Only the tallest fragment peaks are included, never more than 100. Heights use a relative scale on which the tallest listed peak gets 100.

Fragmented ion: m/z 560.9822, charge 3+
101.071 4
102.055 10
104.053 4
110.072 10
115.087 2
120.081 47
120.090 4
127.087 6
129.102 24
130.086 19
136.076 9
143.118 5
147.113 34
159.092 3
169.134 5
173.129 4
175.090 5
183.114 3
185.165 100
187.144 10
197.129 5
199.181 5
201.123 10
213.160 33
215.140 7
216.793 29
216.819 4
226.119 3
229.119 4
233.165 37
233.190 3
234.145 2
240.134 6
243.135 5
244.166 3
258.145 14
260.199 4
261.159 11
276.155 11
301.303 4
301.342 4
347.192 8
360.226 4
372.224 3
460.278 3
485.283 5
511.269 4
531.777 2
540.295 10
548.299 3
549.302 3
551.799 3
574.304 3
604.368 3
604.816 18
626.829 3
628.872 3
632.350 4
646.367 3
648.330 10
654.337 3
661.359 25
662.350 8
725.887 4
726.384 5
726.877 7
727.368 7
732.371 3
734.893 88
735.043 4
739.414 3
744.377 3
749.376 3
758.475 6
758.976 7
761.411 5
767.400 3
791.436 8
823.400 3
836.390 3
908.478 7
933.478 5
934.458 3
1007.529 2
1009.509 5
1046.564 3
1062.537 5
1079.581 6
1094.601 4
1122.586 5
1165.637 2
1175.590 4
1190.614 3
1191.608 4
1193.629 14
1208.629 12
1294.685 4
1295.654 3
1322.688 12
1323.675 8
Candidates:
1) VIFLENYRVSLAEK | 99%
Modified residues: none
Formula: C78H125N19O22
Monoisotopic mass: 1679.9247 Da
Error: +0.1 ppm
Bond coverage: 9 of 13
Observed mass: 1679.925 Da
Stretches of unproven order: N6-S10
Peak annotations: y1 147.11, y2 276.16, y3 347.19, y4 460.28, y9 1079.58, y9²⁺ 540.30, y10 1208.63, y10²⁺ 604.82, y11²⁺ 661.36, y12²⁺ 734.89, y13²⁺ 791.44, b2 213.16, b3 360.23, y1-H2O 129.10, y1-NH3 130.09, y2-H2O 258.15, y9-NH3²⁺ 531.78, y10-H2O 1190.61, y10-NH3 1191.61, y12-H2O²⁺ 725.89, y12-NH3²⁺ 726.38, a2 185.17, internal SL-CO 173.13, internal SL-H2O 183.11, internal SL 201.12, internal LE-CO 215.14, internal IF-CO 233.17, internal LE 243.14, internal IF 261.16, imm. E 102.06, imm. F 120.08, imm. Y 136.08

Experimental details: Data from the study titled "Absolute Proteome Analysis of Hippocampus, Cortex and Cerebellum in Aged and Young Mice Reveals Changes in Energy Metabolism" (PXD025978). The sample was taken from Mus musculus. Sample details: strain: C57BL/10J; extract: SDS lysate, MED FASP LysC and trypsin digest. The digest was prepared with trypsin. Instrument and fragmentation method: Q Exactive HF, HCD.